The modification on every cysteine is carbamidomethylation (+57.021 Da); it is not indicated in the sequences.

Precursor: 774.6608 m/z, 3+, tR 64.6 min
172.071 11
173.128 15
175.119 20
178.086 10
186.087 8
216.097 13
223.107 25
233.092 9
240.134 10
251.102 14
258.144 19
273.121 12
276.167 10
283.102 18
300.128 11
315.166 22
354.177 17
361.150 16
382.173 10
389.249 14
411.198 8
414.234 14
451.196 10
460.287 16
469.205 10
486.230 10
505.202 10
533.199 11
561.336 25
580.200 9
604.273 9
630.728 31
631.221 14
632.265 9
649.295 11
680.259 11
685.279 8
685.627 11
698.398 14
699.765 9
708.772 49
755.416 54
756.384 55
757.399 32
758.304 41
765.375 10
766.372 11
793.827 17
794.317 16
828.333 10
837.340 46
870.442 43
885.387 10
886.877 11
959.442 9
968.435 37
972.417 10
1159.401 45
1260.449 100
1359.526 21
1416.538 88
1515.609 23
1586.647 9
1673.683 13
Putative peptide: none found

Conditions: The sample was prepared from Mus musculus. The sample: strain: C57BL/6; material: jejunum enterocytes. The peptides result from digestion with trypsin. Frag. method: HCD.